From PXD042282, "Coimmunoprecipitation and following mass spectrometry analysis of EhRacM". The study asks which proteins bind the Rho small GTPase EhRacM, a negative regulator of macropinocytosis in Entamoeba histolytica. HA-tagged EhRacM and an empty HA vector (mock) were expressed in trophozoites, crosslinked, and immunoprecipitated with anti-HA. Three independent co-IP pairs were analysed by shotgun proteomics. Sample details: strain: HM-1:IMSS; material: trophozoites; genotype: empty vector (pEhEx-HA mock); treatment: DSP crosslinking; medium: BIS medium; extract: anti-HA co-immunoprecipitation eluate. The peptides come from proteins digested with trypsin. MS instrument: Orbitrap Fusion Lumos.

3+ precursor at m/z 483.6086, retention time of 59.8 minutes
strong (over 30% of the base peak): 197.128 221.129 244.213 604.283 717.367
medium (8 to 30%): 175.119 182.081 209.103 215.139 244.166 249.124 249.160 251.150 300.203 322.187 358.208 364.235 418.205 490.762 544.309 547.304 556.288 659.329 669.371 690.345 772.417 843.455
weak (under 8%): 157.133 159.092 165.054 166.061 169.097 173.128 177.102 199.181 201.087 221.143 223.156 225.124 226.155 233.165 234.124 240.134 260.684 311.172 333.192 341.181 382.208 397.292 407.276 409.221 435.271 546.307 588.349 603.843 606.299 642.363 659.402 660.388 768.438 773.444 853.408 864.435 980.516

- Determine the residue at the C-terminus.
  Lysine, K.

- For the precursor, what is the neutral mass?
  Take the m/z, subtract 1.00728, multiply what remains by 3, and you get 1447.804 Da.

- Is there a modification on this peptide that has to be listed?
  No, none.

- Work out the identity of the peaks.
  y2+ +PK 244.166
y3+ +N 358.208
y5+ +SV 544.309
y6+ +D 659.329
y7+ +I 772.417
y8+ +A 843.455
y9+ +H 980.516
y9++ 490.762
y10++ +L 547.304
y11++ +I 603.843
y12++ +L 660.388
b10++ 546.307
y2-H2O+ 226.155
y3-NH3+ 341.181
b2-H2O+ 225.124
b5-H2O+ 588.349
a2+ 215.139
int. VNP 311.172
int. LHA 322.187
int. ILH 364.235
int. ILHA 435.271

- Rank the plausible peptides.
  * ELILHAIDSVNPK - 99%
Likely co-fragmented peptide: TFLWNER, 2+, precursor 483.25. Ions: y1+ 175.119, b2+ 249.124, y3+ 418.205, y4+ 604.283, y5+ 717.367, y6+ 864.435